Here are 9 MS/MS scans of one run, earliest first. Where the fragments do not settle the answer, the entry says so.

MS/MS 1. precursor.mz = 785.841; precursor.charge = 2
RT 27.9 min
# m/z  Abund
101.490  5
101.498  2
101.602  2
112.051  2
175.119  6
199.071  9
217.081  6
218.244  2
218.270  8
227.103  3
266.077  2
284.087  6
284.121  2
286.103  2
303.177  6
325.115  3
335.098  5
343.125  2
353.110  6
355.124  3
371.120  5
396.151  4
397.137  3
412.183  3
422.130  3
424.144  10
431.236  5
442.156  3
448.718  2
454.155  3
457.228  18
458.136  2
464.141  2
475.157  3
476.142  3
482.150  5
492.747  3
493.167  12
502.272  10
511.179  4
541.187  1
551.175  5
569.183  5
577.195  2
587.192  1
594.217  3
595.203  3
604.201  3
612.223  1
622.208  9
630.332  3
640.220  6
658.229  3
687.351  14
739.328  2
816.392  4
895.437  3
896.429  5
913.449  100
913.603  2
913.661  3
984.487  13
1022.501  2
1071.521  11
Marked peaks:
175.119  y1
199.071  a2
217.081  internal SE
227.103  internal PE
266.077  b3-H2O
284.087  b3
303.177  y2
343.125  a4
353.110  b4-H2O
371.120  b4
412.183  internal PEGQ
431.236  y3
448.718  y8-NH3^2+
457.228  y8^2+
482.150  b5-H2O
492.747  y9^2+
502.272  y4
569.183  b6-H2O
587.192  b6
630.332  y5
640.220  b7-H2O
658.229  b7
687.351  y6
816.392  y7
895.437  y8-H2O
896.429  y8-NH3
913.449  y8
984.487  y9
1071.521  y10
Top hit: N[Ammonia-loss]EGSESAPEGQAQQR, medium

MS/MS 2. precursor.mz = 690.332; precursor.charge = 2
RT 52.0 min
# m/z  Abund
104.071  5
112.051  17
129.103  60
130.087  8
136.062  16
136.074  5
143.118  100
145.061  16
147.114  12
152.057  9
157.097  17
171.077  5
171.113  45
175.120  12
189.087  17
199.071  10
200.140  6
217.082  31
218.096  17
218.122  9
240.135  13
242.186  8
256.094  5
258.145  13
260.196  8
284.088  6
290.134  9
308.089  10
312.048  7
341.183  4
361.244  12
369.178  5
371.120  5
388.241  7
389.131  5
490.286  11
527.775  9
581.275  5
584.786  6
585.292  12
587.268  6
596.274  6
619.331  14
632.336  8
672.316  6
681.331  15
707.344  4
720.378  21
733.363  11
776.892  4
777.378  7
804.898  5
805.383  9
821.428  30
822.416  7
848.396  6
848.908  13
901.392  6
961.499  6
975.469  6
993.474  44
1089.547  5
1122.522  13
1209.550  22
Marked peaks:
129.103  y1-H2O
130.087  y1-NH3
143.118  a2
147.114  y1
171.113  b2
189.087  internal SE-CO
199.071  internal SE-H2O
217.082  internal SE
240.135  b3-H2O
242.186  y2-H2O
258.145  b3
260.196  y2
361.244  y3
369.178  b4-H2O
371.120  internal SED[Carbamidomethyl]-H2O
389.131  internal SED[Carbamidomethyl]
490.286  y4
596.274  y10-H2O^2+
619.331  y5
681.331  p-H2O^2+
720.378  y6
821.428  y7
975.469  y8-H2O
993.474  y8
1122.522  y9
1209.550  y10
Top hit: GLSED[Carbamidomethyl]TTEETLK, fairly high

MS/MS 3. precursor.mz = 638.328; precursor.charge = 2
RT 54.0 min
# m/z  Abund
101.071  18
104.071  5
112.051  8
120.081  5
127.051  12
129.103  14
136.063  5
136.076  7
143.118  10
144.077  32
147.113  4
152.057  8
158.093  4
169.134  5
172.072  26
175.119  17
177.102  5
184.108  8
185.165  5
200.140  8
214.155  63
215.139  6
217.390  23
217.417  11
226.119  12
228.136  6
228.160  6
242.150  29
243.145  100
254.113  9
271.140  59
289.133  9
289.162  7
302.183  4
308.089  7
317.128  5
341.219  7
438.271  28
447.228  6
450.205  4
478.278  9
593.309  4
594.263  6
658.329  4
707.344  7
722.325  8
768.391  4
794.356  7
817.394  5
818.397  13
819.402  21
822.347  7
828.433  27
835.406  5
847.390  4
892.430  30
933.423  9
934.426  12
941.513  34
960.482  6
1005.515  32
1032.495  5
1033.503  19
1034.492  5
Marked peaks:
101.071  imm Q
144.077  a1
158.093  y1-NH3
172.072  b1
175.119  y1
214.155  internal LQ-CO
242.150  internal LQ
243.145  a2
254.113  b2-NH3
271.140  b2
289.162  y2
447.228  y4
594.263  y5
658.329  y6-CH4SO
722.325  y6
817.394  y7-H2O
828.433  y8-CH4SO
835.406  y7
892.430  y8
941.513  y9-CH4SO
1005.515  y9
Top hit: [Carbamidomethyl]-NVIGLQM[Oxidation]GTNR, fairly high

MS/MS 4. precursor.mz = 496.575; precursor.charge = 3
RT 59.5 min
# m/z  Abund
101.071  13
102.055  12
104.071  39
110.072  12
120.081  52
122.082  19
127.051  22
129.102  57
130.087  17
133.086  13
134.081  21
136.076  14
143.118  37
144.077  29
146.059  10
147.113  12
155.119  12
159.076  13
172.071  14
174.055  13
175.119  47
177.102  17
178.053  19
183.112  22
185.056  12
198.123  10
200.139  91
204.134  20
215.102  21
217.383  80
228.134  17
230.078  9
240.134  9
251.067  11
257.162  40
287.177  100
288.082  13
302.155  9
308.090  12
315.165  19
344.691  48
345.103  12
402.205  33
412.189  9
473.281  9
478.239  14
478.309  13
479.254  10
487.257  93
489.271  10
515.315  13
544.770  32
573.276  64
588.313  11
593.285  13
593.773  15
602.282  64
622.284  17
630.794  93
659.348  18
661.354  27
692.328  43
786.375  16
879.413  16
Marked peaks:
102.055  imm E
175.119  y1
200.139  a2
228.134  b2
287.177  y4^2+
315.165  a3
344.691  y5^2+
345.103  internal DD[Carbamidomethyl]G
402.205  y6^2+
487.257  y8^2+
573.276  y9^2+
622.284  y10-NH3^2+
630.794  y10^2+
786.375  y6-NH3
Top hit: NLDD[Carbamidomethyl]GIDDERLR, very low / NLD[Carbamidomethyl]DGIDDERLR, very low / [Carbamidomethyl]-NLDDGIDDERLR, very low
The peaks do not settle the modification site.

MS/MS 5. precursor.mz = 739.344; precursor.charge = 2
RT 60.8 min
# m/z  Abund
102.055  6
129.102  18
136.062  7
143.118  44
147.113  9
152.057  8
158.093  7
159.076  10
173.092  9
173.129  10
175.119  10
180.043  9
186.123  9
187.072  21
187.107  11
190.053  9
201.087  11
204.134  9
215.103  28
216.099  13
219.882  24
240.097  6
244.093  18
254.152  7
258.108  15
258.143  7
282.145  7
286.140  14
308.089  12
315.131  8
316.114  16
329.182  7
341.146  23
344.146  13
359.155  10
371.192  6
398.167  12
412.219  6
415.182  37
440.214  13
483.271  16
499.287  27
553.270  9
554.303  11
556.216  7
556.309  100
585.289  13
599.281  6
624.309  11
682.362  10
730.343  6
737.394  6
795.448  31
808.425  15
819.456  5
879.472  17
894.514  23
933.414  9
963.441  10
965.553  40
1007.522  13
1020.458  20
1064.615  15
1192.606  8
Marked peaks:
102.055  imm E
159.076  a2
186.123  y1-H2O
187.072  b2
187.107  y1-NH3
204.134  y1
240.097  b3-H2O
258.108  b3
258.143  y2-NH3
282.145  internal PPS
341.146  b4-H2O
359.155  b4
440.214  b5-H2O
556.309  y5
730.343  p-H2O^2+
933.414  y8
1020.458  y9
Top hit: GEATVSFDDPPSAK[Carbamidomethyl], very low / GEATVSFDD[Carbamidomethyl]PPSAK, very low / GEATVSFD[Carbamidomethyl]DPPSAK, very low
The peaks do not settle the modification site.

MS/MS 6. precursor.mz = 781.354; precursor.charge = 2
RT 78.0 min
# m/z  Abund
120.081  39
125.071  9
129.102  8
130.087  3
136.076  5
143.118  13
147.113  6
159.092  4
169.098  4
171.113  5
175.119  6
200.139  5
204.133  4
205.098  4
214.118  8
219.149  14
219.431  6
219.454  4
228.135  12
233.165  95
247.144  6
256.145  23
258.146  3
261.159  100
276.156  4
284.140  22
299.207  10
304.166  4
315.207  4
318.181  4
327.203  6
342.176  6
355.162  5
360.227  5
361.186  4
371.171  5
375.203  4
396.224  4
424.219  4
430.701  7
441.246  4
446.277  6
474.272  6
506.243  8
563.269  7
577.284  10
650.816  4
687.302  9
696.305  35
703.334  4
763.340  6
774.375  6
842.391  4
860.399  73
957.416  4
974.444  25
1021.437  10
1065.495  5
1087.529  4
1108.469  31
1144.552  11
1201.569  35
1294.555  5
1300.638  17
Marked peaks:
143.118  a2
159.092  imm W
171.113  b2
175.119  y1
687.302  y11-H2O^2+
696.305  y11^2+
703.334  y5
774.375  y6
1021.437  y8
1108.469  y9
1294.555  y10
Top hit: GLPWSC[Carbamidomethyl]SADE[Carbamidomethyl]VQR, low / GLPWSC[Carbamidomethyl]SAD[Carbamidomethyl]EVQR, very low
The peaks do not settle the modification site.

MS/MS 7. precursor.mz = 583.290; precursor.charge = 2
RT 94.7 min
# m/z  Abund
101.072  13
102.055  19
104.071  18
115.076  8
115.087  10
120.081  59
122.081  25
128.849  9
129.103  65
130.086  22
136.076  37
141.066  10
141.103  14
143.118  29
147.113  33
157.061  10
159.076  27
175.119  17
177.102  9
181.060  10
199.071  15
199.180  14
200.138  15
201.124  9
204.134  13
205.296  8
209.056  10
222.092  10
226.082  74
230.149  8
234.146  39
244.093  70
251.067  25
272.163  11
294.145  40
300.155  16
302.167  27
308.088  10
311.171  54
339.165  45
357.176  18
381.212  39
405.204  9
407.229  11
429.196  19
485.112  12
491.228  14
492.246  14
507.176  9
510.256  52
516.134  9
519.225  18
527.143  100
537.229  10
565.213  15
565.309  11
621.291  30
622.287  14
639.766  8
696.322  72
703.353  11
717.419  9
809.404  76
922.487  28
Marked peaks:
102.055  a1
120.081  imm F
129.103  y1-H2O
130.086  y1-NH3
147.113  y1
226.082  b2-H2O
234.146  y2
244.093  b2
272.163  internal LE[Carbamidomethyl]-CO
300.155  internal LE[Carbamidomethyl]
339.165  b3-H2O
357.176  b3
381.212  y3
405.204  y6^2+
429.196  internal LE[Carbamidomethyl]E
492.246  y4-H2O
510.256  y4
696.322  y5
809.404  y6
922.487  y7
Top hit: ENILE[Carbamidomethyl]EFSK, medium

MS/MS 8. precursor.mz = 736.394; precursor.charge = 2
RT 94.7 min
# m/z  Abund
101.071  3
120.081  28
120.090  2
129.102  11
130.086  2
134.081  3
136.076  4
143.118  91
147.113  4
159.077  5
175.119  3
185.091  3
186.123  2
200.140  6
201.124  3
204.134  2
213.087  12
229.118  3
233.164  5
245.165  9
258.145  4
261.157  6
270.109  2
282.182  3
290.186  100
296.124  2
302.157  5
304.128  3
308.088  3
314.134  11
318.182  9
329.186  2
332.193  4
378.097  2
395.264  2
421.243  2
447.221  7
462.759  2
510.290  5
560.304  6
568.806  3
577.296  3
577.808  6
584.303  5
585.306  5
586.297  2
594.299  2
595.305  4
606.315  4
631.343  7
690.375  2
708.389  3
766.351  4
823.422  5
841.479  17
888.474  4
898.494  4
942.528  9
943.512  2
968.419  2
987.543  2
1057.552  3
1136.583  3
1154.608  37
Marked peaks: no ion series assigned
Top hit: no confident match

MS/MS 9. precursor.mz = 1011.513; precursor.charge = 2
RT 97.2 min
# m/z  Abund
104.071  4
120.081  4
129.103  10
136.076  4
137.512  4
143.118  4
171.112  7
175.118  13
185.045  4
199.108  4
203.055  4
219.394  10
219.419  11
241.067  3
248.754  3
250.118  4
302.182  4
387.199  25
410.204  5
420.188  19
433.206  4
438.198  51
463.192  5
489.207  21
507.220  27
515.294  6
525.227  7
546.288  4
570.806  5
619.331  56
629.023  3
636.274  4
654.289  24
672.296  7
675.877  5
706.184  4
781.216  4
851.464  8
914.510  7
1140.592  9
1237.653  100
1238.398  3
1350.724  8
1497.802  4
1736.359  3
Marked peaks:
120.081  imm F
171.112  internal PT-CO
175.118  y1
199.108  internal PT
387.199  y3
410.204  a5
420.188  b5-H2O
433.206  internal PTSF
438.198  b5
507.220  b6-H2O
515.294  y4
525.227  b6
546.288  internal PTSFL
570.806  y10^2+
619.331  y11^2+
654.289  b7-H2O
672.296  b7
675.877  y12^2+
914.510  y8
1140.592  y10
1237.653  y11
1350.724  y12
1497.802  y13
Top hit: Q[Ammonia-loss]GAPTSFLPPEASQLKPDR, medium

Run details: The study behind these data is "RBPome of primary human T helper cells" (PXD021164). Source organism: Homo sapiens. The study maps RNA-binding proteins (the RBPome) of primary T helper cells by UV crosslinking followed by oligo-dT RNA interactome capture and orthogonal organic phase separation. This human RNA interactome capture subset compares UV-crosslinked with non-crosslinked CD4+ T cell blasts cultured under TH0 conditions from separate donors, plus one induced regulatory T cell sample. Conditions of this sample: material: CD4+ T helper cells (TH0 culture); treatment: UV crosslinking; extract: oligo-dT RNA interactome capture eluate, RNase treated. The protease here was trypsin. The mass spectrometer used was Q Exactive HF, with HCD as the fragmentation method.